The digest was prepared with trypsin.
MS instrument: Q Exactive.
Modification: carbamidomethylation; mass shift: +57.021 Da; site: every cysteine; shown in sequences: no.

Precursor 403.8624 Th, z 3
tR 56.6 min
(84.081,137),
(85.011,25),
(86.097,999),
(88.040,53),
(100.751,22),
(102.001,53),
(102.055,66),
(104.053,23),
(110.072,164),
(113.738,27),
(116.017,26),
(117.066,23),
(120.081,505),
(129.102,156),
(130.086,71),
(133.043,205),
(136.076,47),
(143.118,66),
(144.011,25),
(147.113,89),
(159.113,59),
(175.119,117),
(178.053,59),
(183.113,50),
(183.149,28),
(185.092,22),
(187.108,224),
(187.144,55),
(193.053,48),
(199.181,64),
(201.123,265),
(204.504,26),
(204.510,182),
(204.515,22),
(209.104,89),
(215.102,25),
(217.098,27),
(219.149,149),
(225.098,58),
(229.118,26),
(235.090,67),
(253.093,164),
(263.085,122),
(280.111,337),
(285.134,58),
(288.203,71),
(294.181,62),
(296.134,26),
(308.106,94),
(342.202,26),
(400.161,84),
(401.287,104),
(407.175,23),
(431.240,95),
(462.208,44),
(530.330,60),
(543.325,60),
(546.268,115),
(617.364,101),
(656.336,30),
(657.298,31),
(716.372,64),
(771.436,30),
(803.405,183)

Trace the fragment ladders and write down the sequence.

At charge 3+, a precursor m/z of 403.8624 gives a neutral mass of 1208.565 Da.

Beginning at water plus a proton (19.018), read the y ions from the C-terminus:
y1 147.113: +128.095 = K
y2 294.181: +147.068 = F
y3 431.240: +137.059 = H
y4 546.268: +115.028 = D
y6 716.372: +170.104 = perhaps A + V, or G + L/I (order unknown)
y7 803.405: +87.033 = S
Beyond the last y ion, up to the whole peptide (MH+): 406.17 = an unresolved gap

b ions in order from the N-terminus, measured from a proton (1.007):
b2 308.106: +307.099 = perhaps C(+57.02) + F (order unknown)
b3 407.175: +99.069 = V

Together the steps give [gap 307.099]VS[gap 170.104]DHFK, with each open stretch written as its mass.

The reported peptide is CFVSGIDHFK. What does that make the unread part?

307.099 Da is C[+57.0215]F, whose residues add up to 307.099.
170.104 Da is GI, whose residues add up to 170.106.
The whole peptide comes to 1208.565 Da, against 1208.565 measured.

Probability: 0.99
Matched peaks: 86.097 = Imm-L/I, 120.081 = Imm-F, 280.111 = a2+, 201.123 = internal-ID-CO, 187.108 = internal-VS, 133.043 = a1+, 803.405 = y7+, 110.072 = Imm-H, 253.093 = internal-DH, 129.102 = y1-H2O+, 84.081 = Imm-K-NH3, 546.268 = y4+, 431.240 = y3+, 308.106 = b2+, 147.113 = y1+, 400.161 = internal-DHF, 130.086 = y1-NH3+, 716.372 = y6+, 294.181 = y2+, 159.113 = internal-VS-CO, 285.134 = internal-HF, 225.098 = internal-DH-CO, 88.040 = Imm-D, 229.118 = internal-ID, 407.175 = b3+